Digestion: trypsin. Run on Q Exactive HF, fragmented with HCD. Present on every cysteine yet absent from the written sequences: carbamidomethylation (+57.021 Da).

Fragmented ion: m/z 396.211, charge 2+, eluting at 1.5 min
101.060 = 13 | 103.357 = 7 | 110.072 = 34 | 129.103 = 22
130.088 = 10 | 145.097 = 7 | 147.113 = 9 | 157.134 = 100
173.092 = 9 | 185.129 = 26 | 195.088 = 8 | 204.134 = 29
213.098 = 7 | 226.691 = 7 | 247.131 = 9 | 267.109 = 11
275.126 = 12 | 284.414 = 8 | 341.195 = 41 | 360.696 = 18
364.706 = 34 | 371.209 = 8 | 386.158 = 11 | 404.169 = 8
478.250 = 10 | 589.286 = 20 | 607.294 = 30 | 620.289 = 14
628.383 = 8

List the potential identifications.
ALEHHGK - 99%

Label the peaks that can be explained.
[(147.113, "y1"), (204.134, "y2"), (341.195, "y3"), (478.250, "y4"), (607.294, "y5"), (360.696, "y6^2"), (185.129, "b2"), (129.103, "y1-18"), (130.088, "y1-17"), (589.286, "y5-18"), (157.134, "a2"), (195.088, "int HG"), (247.131, "int HH-28"), (267.109, "int EH"), (275.126, "int HH"), (386.158, "int EHH-18"), (404.169, "int EHH"), (110.072, "imm H")]

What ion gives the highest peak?
That's a2 at m/z 157.134, in other words the first 2 residues (AL), charge 1+, minus CO.

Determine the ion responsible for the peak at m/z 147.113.
m/z 147.113 represents y1, namely the last residue (K), charge 1+.

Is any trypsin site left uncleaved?
None.